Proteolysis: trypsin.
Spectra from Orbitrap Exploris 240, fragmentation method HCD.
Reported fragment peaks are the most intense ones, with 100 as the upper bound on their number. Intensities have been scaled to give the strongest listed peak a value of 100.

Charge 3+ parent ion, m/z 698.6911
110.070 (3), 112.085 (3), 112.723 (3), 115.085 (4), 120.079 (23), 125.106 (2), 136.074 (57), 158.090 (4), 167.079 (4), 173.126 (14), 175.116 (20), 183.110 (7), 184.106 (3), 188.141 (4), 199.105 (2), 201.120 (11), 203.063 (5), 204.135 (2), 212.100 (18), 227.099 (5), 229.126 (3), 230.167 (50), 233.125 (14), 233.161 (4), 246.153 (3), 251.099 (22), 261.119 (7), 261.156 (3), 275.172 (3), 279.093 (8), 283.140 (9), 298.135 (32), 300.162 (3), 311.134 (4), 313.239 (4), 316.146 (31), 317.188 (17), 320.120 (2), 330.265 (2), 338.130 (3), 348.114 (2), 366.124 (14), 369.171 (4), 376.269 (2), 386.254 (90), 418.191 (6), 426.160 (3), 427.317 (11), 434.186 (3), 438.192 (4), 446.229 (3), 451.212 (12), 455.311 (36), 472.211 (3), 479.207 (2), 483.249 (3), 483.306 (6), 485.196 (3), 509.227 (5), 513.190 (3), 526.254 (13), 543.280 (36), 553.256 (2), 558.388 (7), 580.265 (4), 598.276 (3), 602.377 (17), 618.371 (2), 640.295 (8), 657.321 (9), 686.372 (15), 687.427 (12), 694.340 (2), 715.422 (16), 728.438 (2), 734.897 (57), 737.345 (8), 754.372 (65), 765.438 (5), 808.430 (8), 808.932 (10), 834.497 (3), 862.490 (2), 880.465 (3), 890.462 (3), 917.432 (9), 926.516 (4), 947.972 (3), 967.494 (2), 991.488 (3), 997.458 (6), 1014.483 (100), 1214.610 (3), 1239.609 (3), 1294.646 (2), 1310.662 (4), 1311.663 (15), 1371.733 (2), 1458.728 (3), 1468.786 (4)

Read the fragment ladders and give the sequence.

The neutral mass is 2093.051 Da for the 3+ precursor at m/z 698.6911.

y series, reading in from the C-terminus, initial value water plus a proton (19.018):
y1 175.116: +156.098 = R
y2 246.153: +71.037 = A
y3 317.188: +71.035 = A
y4 446.229: +129.041 = E
y5 543.280: +97.051 = P
y6 657.321: +114.041 = N
y7 754.372: +97.051 = P
y8 917.432: +163.060 = Y
y9 1014.483: +97.051 = P
y10 1371.733: +357.250 = K(+229.16)
y11 1468.786: +97.053 = P
Beyond the last y ion, up to the whole peptide (MH+): 625.27 = a gap, not read here

For the b series, read from the N-terminus and start from a proton (1.007):
b2 201.120: +200.113 = possibly L/I + S, or T + V (order not shown)
b3 316.146: +115.026 = D
b4 479.207: +163.061 = Y

From b 479.207, y 1468.786 and the neutral mass: 147.07 = F

Result: [gap 200.113]DYFPK(tmt)PYPNPEAAR, incomplete where a mass is shown.

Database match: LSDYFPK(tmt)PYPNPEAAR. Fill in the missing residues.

200.113 Da is LS, whose residues add up to 200.116.
Peptide mass: 2093.078 Da (calculated).

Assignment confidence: 99%
Peak labels: 112.085 (imm R-NH3) | 120.079 (imm F) | 136.074 (imm Y) | 158.090 (y1-NH3) | 173.126 (a2) | 175.116 (y1) | 183.110 (b2-H2O) | 184.106 (int(PN-CO)) | 199.105 (int(PE-CO)) | 201.120 (b2) | 203.063 (int(SD)) | 212.100 (int(PN)) | 227.099 (int(PE)) | 229.126 (y2-NH3) | 230.167 (tag ion) | 233.125 (int(PY-CO)) | 246.153 (y2) | 251.099 (int(DY-CO)) | 261.119 (int(PY)) | 279.093 (int(DY)) | 283.140 (int(YF-CO)) | 298.135 (b3-H2O) | 300.162 (y3-NH3) | 311.134 (int(YF)) | 316.146 (b3) | 317.188 (y3) | 348.114 (int(SDY-H2O)) | 366.124 (int(SDY)) | 369.171 (int(PEAA)) | 426.160 (int(DYF)) | 427.317 (int(PK(tmt)-CO)) | 438.192 (int(PNPE)) | 446.229 (y4) | 451.212 (a4) | 455.311 (int(PK(tmt))) | 472.211 (int(PYPN)) | 479.207 (b4) | 509.227 (int(PNPEA)) | 513.190 (int(SDYF)) | 526.254 (y5-NH3) | 543.280 (y5) | 580.265 (int(PNPEAA)) | 602.377 (int(FPK(tmt))) | 618.371 (int(K(tmt)PY)) | 640.295 (y6-NH3) | 657.321 (y6) | 686.372 (y10 2+) | 715.422 (int(PK(tmt)PY)) | 734.897 (y11 2+) | 737.345 (y7-NH3) | 754.372 (y7) | 765.438 (int(YFPK(tmt))) | 808.430 (y12 2+) | 808.932 (y12 2+ isotope) | 917.432 (y8) | 926.516 (int(PK(tmt)PYPN)) | 997.458 (y9-NH3) | 1014.483 (y9) | 1371.733 (y10) | 1468.786 (y11)